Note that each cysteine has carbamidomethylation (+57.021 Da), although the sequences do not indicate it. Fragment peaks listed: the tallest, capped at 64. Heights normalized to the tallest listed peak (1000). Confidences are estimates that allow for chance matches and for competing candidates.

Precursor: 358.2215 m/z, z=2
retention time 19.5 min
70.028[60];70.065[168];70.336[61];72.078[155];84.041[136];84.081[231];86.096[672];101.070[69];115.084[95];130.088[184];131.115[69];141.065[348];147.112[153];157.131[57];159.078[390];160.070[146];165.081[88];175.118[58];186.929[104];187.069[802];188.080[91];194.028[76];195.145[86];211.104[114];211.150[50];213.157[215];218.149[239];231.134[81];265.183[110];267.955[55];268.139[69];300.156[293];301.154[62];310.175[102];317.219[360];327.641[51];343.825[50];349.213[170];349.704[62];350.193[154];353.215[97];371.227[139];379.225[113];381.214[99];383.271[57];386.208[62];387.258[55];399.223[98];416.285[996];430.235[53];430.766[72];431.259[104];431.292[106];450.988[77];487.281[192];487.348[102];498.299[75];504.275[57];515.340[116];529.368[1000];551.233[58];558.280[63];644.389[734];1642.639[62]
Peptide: ADIVVAK
Estimated confidence: confident, 99%
Not ruled out: n/a
Mass error: +1.2 ppm
Share of listed intensity explained: 62%
Stretches of unproven order: none
Fragment matches: 84.08 is immonium K-17, 86.10 is immonium L/I, 130.09 is y1-17, 147.11 is y1, 159.08 is a2, 187.07 is b2, 213.16 is internal IV, 218.15 is y2, 300.16 is b3, 317.22 is y3, 349.21 is p-18^2, 349.70 is p-17^2, 371.23 is a4, 381.21 is b4-18, 399.22 is b4, 416.29 is y4, 498.30 is b5, 529.37 is y5, 644.39 is y6

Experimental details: Sample source (organism): Morus alba. Conditions of this sample: material: suspension culture cells; extract: total protein, phenol extraction, tryptic digest. Peptides were produced with trypsin as the protease. Fragmentation by CID; spectra measured on 6550 iFunnel Q-TOF LC/MS.